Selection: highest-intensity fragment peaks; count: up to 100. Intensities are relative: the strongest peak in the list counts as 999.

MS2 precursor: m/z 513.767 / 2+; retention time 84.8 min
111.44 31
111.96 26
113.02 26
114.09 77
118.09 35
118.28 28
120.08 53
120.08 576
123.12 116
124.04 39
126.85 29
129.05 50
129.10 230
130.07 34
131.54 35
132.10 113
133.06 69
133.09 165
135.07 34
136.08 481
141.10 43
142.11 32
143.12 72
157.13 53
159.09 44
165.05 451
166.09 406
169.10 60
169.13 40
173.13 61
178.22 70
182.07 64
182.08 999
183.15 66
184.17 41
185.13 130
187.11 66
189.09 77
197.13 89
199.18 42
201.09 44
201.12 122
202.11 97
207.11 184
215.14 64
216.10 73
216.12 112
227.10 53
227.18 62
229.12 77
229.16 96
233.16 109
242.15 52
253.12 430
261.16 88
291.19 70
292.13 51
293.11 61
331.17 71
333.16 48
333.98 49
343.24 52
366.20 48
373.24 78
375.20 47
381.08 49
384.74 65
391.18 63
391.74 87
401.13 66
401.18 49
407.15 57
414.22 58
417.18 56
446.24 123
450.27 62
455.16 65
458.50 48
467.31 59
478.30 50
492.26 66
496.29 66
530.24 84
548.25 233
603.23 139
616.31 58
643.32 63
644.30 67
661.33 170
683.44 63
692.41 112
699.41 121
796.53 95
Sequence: SQANFILAY (0.99)
Elemental formula: C48H71N11O14 | Intensity explained: 36% | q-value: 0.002 | Taxon: Homo sapiens | Order not shown by the fragments: S1-Q2, A3-N4
Marked peaks: y1 (182.08), immonium F (120.08), immonium Y (136.08), y2 (253.12), b5 (548.25), b6 (661.33), internal-ANFI (446.24), b5-H2O (530.24), b2 (216.10), b6-NH3 (644.30), b6-H2O (643.32), b4 (401.18), y3 (366.20), internal-ANF (333.16), internal-NFI (375.20)

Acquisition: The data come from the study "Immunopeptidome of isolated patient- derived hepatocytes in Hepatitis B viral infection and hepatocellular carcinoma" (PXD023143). Source species: Homo sapiens. Experimental condition: extract: HLA-I bound peptides (immunoprecipitation). The samples were not digested with a protease. Instrument: Orbitrap Fusion Lumos; fragmentation: HCD.